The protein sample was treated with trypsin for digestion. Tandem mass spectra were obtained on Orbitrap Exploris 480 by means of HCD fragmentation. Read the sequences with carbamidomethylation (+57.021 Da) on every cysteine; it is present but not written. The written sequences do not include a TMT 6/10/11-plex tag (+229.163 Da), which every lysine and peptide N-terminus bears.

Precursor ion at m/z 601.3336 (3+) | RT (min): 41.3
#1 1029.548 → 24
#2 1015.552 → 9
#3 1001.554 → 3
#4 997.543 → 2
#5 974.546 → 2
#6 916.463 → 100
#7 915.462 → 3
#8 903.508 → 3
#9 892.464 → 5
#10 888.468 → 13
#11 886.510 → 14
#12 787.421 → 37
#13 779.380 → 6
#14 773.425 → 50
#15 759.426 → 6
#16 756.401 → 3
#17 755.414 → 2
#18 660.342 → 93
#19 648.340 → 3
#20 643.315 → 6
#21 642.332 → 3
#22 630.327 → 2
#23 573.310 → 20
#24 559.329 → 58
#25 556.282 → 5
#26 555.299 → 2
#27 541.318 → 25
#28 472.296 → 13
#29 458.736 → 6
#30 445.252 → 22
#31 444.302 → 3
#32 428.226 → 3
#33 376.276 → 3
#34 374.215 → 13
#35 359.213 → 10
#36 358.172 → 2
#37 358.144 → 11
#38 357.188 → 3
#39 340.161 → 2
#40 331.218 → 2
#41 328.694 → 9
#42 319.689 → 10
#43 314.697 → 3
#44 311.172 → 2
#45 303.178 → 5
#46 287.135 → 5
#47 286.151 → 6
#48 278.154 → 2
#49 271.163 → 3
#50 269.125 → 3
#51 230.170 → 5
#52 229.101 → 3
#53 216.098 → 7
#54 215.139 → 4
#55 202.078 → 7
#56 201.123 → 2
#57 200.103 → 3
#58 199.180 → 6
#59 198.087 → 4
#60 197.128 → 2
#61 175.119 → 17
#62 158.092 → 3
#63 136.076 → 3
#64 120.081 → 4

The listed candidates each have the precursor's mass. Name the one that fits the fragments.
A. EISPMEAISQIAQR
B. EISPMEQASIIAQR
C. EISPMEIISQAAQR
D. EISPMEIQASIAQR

EISPMEIISQAAQR, choice C.

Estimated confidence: 90%
Identified fragments: y1-NH3 (158.092), y1 (175.119), internal-SQ-H2O (198.087), internal-QA (200.103), internal-IS (201.123), internal-SQ (216.098), internal-PM (229.101), whole tag (230.170), internal-SQA-H2O (269.125), y2-NH3 (286.151), internal-SQA (287.135), y2 (303.178), a1 (331.218), y3-NH3 (357.188), internal-PME (358.144), internal-SQAA (358.172), b1 (359.213), y3 (374.215), y4-NH3 (428.226), a2 (444.302), y4 (445.252), b2 (472.296), b3-H2O (541.318), y5-NH3 (556.282), b3 (559.329), y5 (573.310), y6-H2O (642.332), y6-NH3 (643.315), y6 (660.342), y7-H2O (755.414), y7-NH3 (756.401), a5 (759.426), y7 (773.425), b5 (787.421), y8 (886.510), a6 (888.468), b6 (916.463), y9-H2O (997.543), a7 (1001.554), y9 (1015.552), b7 (1029.548)